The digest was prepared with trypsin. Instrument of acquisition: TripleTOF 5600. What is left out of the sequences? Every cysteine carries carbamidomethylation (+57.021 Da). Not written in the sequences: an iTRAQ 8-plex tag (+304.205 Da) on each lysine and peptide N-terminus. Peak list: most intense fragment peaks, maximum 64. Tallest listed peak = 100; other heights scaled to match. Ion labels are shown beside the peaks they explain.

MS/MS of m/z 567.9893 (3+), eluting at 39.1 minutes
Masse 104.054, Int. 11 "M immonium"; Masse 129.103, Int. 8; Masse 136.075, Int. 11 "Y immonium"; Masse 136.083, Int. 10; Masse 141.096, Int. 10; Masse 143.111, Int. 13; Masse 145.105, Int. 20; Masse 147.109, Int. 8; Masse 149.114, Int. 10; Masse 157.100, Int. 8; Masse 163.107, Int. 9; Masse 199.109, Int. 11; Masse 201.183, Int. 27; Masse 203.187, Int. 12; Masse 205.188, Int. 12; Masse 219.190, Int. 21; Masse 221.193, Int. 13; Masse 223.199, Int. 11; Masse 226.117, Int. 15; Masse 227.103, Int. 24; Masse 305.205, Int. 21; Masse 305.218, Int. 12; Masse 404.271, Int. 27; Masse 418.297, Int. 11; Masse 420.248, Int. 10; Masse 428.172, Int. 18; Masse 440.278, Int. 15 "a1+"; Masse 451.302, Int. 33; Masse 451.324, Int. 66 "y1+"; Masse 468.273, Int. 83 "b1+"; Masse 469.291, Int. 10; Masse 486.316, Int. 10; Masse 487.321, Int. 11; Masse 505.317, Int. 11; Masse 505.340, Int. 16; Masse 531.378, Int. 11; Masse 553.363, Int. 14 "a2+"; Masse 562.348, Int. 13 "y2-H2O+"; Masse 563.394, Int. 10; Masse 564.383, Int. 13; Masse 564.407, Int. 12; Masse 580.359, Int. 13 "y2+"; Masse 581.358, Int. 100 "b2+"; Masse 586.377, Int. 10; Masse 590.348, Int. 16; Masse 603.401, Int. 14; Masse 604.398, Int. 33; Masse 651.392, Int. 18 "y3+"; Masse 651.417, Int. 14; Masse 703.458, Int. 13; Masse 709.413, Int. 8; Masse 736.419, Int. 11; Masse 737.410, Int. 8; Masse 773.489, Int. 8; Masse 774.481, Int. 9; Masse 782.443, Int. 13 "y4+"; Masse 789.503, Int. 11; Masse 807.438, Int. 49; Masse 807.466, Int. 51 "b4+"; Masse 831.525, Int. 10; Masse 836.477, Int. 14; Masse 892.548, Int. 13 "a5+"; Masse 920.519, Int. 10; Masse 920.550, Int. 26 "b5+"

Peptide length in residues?
A total of 9 residues.

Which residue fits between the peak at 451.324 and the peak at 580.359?
Between the peaks lies a gap of 129.035, matching glutamate (E), for which the residue mass is 129.043.

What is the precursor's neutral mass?
Mass (neutral) 1700.946 Da, computed as (m/z − 1.00728) × 3.

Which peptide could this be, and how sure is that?
YLPELMAEK (confidence 99%)